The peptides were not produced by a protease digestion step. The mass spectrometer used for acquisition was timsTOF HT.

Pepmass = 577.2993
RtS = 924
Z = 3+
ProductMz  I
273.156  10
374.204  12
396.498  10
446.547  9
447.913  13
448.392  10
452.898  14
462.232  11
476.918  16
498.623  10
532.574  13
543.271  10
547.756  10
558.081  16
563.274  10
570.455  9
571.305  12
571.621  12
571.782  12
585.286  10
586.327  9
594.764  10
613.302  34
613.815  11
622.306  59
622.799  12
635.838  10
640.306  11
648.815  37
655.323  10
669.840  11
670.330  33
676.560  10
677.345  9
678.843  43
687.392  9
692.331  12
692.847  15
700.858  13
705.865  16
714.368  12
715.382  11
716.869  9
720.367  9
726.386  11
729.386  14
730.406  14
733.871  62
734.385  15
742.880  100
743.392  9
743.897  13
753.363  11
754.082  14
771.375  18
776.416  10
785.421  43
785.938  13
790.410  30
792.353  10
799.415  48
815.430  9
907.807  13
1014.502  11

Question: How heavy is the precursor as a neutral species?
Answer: M = (m/z − 1.00728) × 3 = 1728.876 Da.

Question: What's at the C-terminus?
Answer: N = asparagine.

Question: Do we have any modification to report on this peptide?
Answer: None.

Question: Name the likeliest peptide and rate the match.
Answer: DAQRQATKDAGTIAGLN (near certain, 99%)

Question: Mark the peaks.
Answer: {"y4": 374.204, "b10++": 543.271, "b11-NH3++": 563.274, "prec-H2O+++": 571.305, "prec-NH3+++": 571.621, "b11++": 571.782, "b12-H2O++": 613.302, "b12++": 622.306, "b13-H2O++": 669.840, "b6": 670.330, "b13++": 678.843, "b14-NH3++": 705.865, "b14++": 714.368, "b15-H2O++": 733.871, "b15++": 742.880, "b7-H2O": 753.363, "b7": 771.375, "b16-H2O++": 790.410, "b16++": 799.415, "b9": 1014.502}

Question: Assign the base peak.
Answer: m/z 742.880 is labelled b15++, which refers to the first 15 residues (DAQRQATKDAGTIAG), charge 2+.

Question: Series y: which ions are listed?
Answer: y4.

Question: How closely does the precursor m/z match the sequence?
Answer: The theoretical value, m/z 577.2991, yields a relative error of +0.3 ppm.